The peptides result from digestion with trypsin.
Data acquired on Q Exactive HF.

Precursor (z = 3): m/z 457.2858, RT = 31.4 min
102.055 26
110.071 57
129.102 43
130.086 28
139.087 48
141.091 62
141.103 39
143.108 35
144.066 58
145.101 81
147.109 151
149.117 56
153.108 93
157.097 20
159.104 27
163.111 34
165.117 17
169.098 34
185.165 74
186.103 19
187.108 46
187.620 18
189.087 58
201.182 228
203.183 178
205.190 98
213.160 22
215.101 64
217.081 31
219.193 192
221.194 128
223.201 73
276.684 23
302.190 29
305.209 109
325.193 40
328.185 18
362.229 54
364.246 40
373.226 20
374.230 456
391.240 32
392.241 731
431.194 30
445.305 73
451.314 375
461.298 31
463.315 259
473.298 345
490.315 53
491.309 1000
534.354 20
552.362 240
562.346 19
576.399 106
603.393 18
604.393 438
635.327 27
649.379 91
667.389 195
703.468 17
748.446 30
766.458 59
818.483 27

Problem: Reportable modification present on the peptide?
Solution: Yes, the peptide is modified: an iTRAQ 8-plex tag on the N-terminus and an iTRAQ 8-plex tag on K7.

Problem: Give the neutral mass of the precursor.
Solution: The expression (m/z − 1.00728) × 3 evaluates to 1368.836 Da.

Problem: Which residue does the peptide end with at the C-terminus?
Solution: Lysine, written K.

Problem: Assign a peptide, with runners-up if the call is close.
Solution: [+304.2054]-SVIVDTK[+304.2054]
Match confidence: strong, 90%
Could also be: [+304.2054]-SVLVDTK[+304.2054] (very weak, 10%)
Leucine and isoleucine cannot be told apart here.

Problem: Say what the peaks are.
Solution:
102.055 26 [?]
110.071 57 [?]
129.102 43 [?]
130.086 28 [?]
139.087 48 [?]
141.091 62 [?]
141.103 39 [?]
143.108 35 [?]
144.066 58 [?]
145.101 81 [?]
147.109 151 [?]
149.117 56 [?]
153.108 93 [?]
157.097 20 [?]
159.104 27 [?]
163.111 34 [?]
165.117 17 [?]
169.098 34 [?]
185.165 74 [int. VI-CO]
186.103 19 [?]
187.108 46 [int. VD-CO]
187.620 18 [?]
189.087 58 [int. DT-CO]
201.182 228 [?]
203.183 178 [?]
205.190 98 [?]
213.160 22 [int. VI]
215.101 64 [int. VD]
217.081 31 [int. DT]
219.193 192 [?]
221.194 128 [?]
223.201 73 [?]
276.684 23 [y2²⁺]
302.190 29 [?]
305.209 109 [tag ion]
325.193 40 [y3-H2O²⁺]
328.185 18 [int. IVD]
362.229 54 [?]
364.246 40 [a1]
373.226 20 [?]
374.230 456 [?]
391.240 32 [?]
392.241 731 [b1]
431.194 30 [?]
445.305 73 [?]
451.314 375 [y1]
461.298 31 [?]
463.315 259 [a2]
473.298 345 [b2-H2O]
490.315 53 [?]
491.309 1000 [b2]
534.354 20 [y2-H2O]
552.362 240 [y2]
562.346 19 [?]
576.399 106 [a3]
603.393 18 [?]
604.393 438 [b3]
635.327 27 [?]
649.379 91 [y3-H2O]
667.389 195 [y3]
703.468 17 [b4]
748.446 30 [y4-H2O]
766.458 59 [y4]
818.483 27 [b5]

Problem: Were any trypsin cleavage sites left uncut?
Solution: No missed sites.

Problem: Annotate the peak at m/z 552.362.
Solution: Ion: y2. m/z: 552.362. Corresponds to the last 2 residues (TK), charge 1+.